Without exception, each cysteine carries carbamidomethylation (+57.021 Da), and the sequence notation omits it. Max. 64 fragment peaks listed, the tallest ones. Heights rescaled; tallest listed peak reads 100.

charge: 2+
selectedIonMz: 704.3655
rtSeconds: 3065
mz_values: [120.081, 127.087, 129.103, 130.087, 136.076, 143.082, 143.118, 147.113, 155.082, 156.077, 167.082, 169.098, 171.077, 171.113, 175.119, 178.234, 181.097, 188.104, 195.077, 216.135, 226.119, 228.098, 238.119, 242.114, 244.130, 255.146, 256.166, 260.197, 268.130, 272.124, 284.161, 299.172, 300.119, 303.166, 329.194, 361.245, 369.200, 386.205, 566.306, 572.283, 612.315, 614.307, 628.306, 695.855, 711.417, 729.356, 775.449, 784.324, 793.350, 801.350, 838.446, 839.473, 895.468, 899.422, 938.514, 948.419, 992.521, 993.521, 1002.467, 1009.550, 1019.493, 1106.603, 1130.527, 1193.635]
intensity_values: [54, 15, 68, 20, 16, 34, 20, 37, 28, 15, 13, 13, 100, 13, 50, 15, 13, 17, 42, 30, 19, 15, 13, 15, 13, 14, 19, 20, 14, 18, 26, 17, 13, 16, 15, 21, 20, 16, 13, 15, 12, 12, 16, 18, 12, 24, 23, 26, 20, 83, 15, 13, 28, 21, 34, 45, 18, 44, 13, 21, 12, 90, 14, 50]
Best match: no reliable match
Precursor neutral mass: 1406.716 Da

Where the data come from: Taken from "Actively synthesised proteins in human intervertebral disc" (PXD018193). The sample was prepared from Homo sapiens. Disc explants cultured 7 days in hypoxia with Arg6/Lys4 SILAC medium; pulverised, GuHCl extraction, ethanol precipitation, TCEP/iodoacetamide, Trypsin/LysC digestion; nanoLC C18 50 cm, Orbitrap Fusion Lumos positive DDA HCD. Recorded for this sample: material: nucleus pulposus; clinical group: adolescent idiopathic scoliosis (young, non-degenerated); treatment: ex vivo explant culture with heavy arginine and lysine in hypoxia (1% oxygen); time: 7 days; medium: arginine- and lysine-free alpha-MEM with 10% dialysed FBS, Arg6 and Lys4. The digestion used trypsin. The peptide ions were fragmented by HCD; the mass spectrometer was Orbitrap Fusion Lumos.